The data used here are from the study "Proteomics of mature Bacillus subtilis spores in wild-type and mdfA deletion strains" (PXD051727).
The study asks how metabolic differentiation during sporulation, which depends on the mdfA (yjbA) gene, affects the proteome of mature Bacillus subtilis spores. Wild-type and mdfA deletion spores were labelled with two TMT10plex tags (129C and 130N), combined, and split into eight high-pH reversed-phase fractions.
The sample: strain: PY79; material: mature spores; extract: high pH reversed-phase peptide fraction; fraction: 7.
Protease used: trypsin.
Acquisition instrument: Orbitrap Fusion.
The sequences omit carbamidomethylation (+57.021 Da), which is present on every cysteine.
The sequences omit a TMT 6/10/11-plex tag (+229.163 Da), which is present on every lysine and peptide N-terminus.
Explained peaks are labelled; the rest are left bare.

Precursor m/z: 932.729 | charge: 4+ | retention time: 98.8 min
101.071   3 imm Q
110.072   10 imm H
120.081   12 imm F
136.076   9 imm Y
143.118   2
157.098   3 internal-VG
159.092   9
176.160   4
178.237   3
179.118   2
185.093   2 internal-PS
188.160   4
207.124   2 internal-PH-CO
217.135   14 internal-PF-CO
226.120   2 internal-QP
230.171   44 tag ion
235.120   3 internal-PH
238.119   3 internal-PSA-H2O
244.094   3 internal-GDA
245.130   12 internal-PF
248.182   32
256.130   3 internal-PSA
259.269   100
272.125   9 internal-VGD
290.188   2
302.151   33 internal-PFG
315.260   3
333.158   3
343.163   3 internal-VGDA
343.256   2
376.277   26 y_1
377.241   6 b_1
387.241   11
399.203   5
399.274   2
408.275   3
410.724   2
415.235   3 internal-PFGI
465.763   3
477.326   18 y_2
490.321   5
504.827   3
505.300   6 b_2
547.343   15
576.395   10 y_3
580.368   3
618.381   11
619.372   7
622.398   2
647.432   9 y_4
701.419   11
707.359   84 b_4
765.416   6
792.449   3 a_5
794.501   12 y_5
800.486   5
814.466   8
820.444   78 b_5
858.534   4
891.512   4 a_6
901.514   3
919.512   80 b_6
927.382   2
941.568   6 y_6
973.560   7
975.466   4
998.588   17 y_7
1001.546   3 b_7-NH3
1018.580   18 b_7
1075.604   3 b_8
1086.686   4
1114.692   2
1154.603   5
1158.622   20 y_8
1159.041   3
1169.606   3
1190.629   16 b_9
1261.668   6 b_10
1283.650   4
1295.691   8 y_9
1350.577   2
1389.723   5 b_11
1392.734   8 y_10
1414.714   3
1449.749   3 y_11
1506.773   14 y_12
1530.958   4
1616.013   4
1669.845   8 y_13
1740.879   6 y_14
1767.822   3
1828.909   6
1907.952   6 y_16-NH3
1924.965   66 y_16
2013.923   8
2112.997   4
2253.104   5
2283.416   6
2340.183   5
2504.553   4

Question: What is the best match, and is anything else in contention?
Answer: FQSDIVVGDAQPFGIPSAYGGPHCGFFAVTK [confident]

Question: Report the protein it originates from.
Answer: Probable glycine dehydrogenase (decarboxylating) subunit 1 (gcvPA, P54376), residues 255 to 285.

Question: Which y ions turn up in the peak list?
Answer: y1, y2, y3, y4, y5, y6, y7, y8, y9, y10, y11, y12, y13, y14 and y16.